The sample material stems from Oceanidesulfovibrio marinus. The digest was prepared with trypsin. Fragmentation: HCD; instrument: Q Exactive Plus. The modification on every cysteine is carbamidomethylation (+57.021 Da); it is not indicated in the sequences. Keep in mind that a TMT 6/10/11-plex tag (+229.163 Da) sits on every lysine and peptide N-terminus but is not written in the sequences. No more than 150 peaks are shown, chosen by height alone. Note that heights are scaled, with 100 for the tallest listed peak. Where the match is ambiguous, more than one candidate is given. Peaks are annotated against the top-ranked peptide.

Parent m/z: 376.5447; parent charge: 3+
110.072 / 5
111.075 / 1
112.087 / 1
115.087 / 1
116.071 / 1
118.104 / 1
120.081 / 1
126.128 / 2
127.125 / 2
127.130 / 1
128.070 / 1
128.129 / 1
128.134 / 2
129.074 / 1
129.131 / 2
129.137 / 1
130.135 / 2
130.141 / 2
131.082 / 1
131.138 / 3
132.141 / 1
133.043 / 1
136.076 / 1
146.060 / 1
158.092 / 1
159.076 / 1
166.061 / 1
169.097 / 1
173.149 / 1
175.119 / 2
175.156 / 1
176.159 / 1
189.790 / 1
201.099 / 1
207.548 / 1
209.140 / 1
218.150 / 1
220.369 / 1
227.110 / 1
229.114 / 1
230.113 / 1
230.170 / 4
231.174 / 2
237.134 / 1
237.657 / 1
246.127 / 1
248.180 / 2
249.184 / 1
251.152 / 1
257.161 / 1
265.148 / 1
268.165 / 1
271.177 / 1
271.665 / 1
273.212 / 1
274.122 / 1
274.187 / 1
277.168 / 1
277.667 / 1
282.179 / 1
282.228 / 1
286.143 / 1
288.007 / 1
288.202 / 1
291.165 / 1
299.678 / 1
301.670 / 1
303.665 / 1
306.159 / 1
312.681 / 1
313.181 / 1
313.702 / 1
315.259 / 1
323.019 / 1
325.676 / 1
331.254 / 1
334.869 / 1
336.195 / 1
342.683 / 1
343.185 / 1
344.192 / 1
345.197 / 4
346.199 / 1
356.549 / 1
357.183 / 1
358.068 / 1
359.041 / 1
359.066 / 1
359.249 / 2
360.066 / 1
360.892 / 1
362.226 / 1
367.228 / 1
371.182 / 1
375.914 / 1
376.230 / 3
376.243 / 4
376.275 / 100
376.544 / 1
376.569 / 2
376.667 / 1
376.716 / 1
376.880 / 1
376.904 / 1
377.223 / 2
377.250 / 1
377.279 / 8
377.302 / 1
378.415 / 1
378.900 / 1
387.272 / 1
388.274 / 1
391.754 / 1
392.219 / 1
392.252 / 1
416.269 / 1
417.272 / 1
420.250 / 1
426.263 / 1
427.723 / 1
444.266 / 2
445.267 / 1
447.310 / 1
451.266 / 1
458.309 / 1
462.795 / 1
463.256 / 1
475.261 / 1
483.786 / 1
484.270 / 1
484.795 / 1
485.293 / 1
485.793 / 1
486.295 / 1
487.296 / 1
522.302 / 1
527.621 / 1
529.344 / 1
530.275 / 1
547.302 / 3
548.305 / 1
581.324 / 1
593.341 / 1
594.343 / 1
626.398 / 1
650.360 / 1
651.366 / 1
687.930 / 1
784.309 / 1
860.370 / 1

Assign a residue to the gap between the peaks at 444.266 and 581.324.
A residue mass of 137.059, that of histidine (H), matches the observed gap of 137.058.

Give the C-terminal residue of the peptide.
Arginine, i.e. R.

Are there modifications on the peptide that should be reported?
Modifications to report: none.

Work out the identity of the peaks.
175.12 is y1 +R | 274.19 is y2 +V | 387.27 is y3 +I | 547.30 is y4 +C | 342.68 is y5^2 +H | 392.22 is y6^2 +V | 345.20 is b1 +D | 444.27 is b2 +V | 581.32 is b3 +H | 291.17 is b3^2 | 371.18 is b4^2 +C | 427.72 is b5^2 +I | 158.09 is y1-17 | 257.16 is y2-17 | 530.28 is y4-17 | 416.27 is a2 | 376.54 is precursor^3 | 110.07 is immonium H | 112.09 is immonium R-17 | 133.04 is immonium C(cam) | 230.17 is whole tag | 126.13 is reporter | 127.13 is reporter | 127.13 is reporter | 128.13 is reporter | 128.13 is reporter | 129.13 is reporter | 129.14 is reporter | 130.14 is reporter | 130.14 is reporter | 131.14 is reporter | 111.08 is immonium H M+1 | 132.14 is reporter M+1 | 343.19 is y5^2 M+1 | 346.20 is b1 M+1 | 388.27 is y3 M+1 | 417.27 is a2 M+1 | 445.27 is b2 M+1 | 548.31 is y4 M+1

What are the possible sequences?
DVHCIVR
Assignment confidence: 0.99
Competing matches: none

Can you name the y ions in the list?
y1, y2, y3, y4, y5 and y6.

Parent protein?
Adenylosuccinate synthetase (purA, A0ABX6NJT5), residues 26 to 32.

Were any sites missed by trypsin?
The peptide contains none.

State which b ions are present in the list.
b1, b2, b3, b4 and b5.